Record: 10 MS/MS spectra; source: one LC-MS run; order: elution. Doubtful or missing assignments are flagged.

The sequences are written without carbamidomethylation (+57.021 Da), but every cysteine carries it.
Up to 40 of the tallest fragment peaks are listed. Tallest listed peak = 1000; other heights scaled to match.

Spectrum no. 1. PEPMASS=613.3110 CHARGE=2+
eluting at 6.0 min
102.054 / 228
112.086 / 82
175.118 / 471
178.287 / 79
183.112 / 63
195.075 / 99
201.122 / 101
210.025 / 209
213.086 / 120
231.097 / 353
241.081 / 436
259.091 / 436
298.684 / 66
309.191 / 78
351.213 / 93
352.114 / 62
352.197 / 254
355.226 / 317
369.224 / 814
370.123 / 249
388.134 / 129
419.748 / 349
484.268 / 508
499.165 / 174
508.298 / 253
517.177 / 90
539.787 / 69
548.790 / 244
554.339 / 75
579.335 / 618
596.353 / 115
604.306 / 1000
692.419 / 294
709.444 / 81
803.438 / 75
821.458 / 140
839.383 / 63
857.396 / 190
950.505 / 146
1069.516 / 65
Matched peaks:
prec-H2O^2	604.31
y3	369.22
y5-NH3	579.34
y8^2	484.27
y1	175.12
b2-H2O	241.08
b2	259.09
a2	231.10
y7^2	419.75
y6^2	355.23
y6-NH3	692.42
y3-NH3	352.20
y4-NH3	508.30
b3-H2O	370.12
y9^2	548.79
a1	102.05
b7	857.40
b4-H2O	499.17
y8-NH3	950.51
y7-NH3	821.46
b3	388.13
y3-H2O	351.21
b4	517.18
immonium R-NH3	112.09
y6	709.44
y9-H2O^2	539.79
y5^2	298.68
b7-H2O	839.38
Sequence: EEEELARPPR
How sure: near certain
Protein: Latent-transforming growth factor beta-binding protein 2 (LTBP2, Q14767)
Residues: 745-754
Protein's organism: Homo sapiens
Measured neutral mass: 1224.607 Da
Stretches of unproven order: A6-R7

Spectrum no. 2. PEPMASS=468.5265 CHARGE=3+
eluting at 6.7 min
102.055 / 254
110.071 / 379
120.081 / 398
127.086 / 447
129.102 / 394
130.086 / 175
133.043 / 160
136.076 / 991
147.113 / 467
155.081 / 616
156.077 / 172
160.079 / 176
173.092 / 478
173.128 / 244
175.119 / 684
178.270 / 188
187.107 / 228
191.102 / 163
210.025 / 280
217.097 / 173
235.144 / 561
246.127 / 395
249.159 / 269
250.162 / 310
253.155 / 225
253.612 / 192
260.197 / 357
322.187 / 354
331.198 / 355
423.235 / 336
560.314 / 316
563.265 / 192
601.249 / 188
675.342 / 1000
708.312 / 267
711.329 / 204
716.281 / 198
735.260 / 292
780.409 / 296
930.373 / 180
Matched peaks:
y1	175.12
a2	173.09
immonium H	110.07
immonium E	102.06
y5	716.28
y4	601.25
y7	930.37
immonium C(cam)	133.04
Sequence: AECLDVDECHR
How sure: likely
Measured neutral mass: 1402.558 Da

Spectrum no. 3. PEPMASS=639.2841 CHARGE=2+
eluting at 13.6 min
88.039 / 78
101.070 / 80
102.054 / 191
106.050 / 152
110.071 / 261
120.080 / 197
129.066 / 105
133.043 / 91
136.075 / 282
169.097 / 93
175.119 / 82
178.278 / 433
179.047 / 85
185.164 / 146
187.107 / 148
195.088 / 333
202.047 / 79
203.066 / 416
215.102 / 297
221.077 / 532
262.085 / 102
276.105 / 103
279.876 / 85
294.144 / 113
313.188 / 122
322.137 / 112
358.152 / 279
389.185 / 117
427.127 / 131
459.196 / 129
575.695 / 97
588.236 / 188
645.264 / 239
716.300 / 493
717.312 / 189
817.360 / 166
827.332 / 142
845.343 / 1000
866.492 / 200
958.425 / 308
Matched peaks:
b8	845.34
y2	221.08
b7	716.30
y2-H2O	203.07
b2	195.09
b9	958.43
int VD	215.10
immonium Y	136.08
b3	358.15
immonium H	110.07
b6	645.26
immonium E	102.05
b5	588.24
y1	106.05
int VD-CO	187.11
b8-H2O	827.33
b4	459.20
int GA	129.07
int GA-CO	101.07
y1-H2O	88.04
Sequence: GHYTEGAELVDS
How sure: near certain
Measured neutral mass: 1276.554 Da
Stretches of unproven order: G1-H2

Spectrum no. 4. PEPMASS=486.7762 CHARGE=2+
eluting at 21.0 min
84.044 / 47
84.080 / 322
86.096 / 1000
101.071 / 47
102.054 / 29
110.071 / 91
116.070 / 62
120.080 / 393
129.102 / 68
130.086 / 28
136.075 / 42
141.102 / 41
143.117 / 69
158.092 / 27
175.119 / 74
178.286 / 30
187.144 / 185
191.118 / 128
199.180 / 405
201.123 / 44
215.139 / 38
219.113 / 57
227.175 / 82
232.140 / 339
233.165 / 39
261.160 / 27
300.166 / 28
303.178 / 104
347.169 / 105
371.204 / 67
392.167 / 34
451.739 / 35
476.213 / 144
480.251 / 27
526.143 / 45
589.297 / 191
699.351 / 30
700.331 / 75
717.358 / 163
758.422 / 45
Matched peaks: nothing assigned
Sequence: no confident match
Measured neutral mass: 971.538 Da

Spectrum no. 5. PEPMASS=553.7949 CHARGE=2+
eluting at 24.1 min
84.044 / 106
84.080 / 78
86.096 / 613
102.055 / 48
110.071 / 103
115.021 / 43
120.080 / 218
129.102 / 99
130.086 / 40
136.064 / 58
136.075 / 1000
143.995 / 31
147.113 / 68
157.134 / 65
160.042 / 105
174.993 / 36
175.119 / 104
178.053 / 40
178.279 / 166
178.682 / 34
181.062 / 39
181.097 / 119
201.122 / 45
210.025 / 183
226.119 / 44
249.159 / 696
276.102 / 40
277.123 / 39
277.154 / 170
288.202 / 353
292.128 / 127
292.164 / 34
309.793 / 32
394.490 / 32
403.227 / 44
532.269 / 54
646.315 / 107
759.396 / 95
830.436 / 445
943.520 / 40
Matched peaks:
immonium Y	136.08
a2	249.16
immonium L/I	86.10
y7	830.44
y2	288.20
b2	277.15
y5	646.32
immonium E-H2O	84.04
y1	175.12
y6	759.40
y4	532.27
immonium E	102.06
y3	403.23
y8	943.52
Sequence: YIALNEDLR
How sure: very likely
Close rivals: YLALNEDLR [long shot]
Measured neutral mass: 1105.575 Da
Stretches of unproven order: none

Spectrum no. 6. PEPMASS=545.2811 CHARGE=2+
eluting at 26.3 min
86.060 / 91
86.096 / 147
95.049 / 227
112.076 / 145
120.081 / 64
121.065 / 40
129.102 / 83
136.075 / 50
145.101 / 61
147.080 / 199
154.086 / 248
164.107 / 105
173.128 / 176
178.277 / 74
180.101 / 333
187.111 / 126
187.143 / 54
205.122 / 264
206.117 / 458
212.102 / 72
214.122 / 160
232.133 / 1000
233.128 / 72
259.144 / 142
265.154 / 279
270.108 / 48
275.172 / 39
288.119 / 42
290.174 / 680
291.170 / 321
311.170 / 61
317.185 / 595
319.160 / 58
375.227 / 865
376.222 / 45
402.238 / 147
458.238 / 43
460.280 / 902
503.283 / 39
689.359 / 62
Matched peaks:
immonium L/I	86.10
y1-H2O	129.10
y5	689.36
b3-H2O	270.11
b3	288.12
y2	275.17
y4	503.28
Sequence: ADTLWDIQK
How sure: likely
Measured neutral mass: 1088.548 Da

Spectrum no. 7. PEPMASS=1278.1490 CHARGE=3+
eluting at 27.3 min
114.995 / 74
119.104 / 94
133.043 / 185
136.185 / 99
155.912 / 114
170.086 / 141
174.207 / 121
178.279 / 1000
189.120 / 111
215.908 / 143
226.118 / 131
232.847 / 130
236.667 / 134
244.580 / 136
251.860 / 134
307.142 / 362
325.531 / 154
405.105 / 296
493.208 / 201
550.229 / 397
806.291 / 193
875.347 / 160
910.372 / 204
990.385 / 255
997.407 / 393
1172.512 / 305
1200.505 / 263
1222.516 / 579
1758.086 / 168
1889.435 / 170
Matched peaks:
y11	1222.52
y5	550.23
y9	997.41
y2	307.14
a11	1172.51
int CED	405.11
b11	1200.51
b9	990.39
y8	910.37
y4	493.21
b7	806.29
immonium C(cam)	133.04
int PQ	226.12
Sequence: D(-18.01)CDGGYRPSPLGDSCEDVDECEDPQSSCLGGECK
How sure: long shot
Close rivals: DCD(-18.01)GGYRPSPLGDSCEDVDECEDPQSSCLGGECK [long shot]
Measured neutral mass: 3831.425 Da

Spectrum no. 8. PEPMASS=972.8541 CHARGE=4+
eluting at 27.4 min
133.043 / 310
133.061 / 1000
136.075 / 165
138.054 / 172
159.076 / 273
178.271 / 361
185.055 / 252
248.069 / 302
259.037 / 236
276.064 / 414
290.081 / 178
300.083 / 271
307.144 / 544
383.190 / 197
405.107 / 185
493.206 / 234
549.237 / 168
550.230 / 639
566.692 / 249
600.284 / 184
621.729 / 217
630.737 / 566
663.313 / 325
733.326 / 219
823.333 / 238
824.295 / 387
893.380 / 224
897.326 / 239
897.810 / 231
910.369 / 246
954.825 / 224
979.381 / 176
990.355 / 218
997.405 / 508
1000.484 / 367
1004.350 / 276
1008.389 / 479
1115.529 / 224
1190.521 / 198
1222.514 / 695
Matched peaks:
y11	1222.51
y5	550.23
y2	307.14
y9	997.41
b9	1008.39
b2	276.06
b7	824.30
y6	663.31
immonium C(cam)	133.04
a2	248.07
y17^2	1004.35
y8	910.37
y15^2	897.33
y7	823.33
y4	493.21
y16^2	954.83
b9-H2O	990.36
int PLGD	383.19
int CED	405.11
int CE	290.08
y9-H2O	979.38
immonium Y	136.08
Sequence: DCDGGYRPSPLGDSCEDVDECEDPQSSCLGGECK, carrying a calcium ion in place of two protons (+37.947 Da) at an undetermined site
How sure: toss-up
Measured neutral mass: 3887.387 Da

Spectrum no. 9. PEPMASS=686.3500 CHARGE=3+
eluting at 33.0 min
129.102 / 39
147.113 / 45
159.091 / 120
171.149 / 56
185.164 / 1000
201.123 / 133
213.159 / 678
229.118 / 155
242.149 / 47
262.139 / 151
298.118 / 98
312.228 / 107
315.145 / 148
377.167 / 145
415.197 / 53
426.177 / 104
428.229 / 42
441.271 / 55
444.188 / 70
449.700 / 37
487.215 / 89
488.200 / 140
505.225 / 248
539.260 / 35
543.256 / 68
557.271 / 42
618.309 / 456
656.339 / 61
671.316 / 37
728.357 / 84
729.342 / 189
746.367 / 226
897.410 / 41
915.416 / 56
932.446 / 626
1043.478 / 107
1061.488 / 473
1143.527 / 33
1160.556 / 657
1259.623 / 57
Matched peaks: nothing assigned
Sequence: unidentified
Measured neutral mass: 2056.028 Da

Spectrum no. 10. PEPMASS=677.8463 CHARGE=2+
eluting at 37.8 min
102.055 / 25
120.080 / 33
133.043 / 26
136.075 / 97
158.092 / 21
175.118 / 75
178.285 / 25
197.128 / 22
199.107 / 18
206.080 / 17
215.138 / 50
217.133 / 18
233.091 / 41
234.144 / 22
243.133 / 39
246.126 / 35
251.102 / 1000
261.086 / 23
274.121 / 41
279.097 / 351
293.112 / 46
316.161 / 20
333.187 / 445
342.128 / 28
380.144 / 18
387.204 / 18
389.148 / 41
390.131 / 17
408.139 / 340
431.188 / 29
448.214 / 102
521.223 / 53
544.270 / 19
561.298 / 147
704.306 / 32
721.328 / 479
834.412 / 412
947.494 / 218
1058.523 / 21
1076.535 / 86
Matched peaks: nothing assigned
Sequence: none found
Measured neutral mass: 1353.678 Da

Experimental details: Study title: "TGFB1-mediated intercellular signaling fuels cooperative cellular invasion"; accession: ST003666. Species of origin: Homo sapiens. The study asks how leader and follower cell subpopulations, isolated from a collectively invading cancer cell population by image-guided selection (SaGA), communicate during cooperative invasion. Conditioned media from the two subpopulations were compared by label-free proteomics to define differences in their secreted proteins. Conditioned media from leader and follower cultures; label-free LC-MS/MS proteomics on Orbitrap Fusion Lumos, searched against human UniProtKB/Swiss-Prot. Recorded for this sample: material: conditioned medium; strain: follower subpopulation. Proteins were cut into peptides with trypsin. Tandem mass spectra were obtained on Thermo Orbitrap Fusion Lumos Tribrid by means of HCD fragmentation.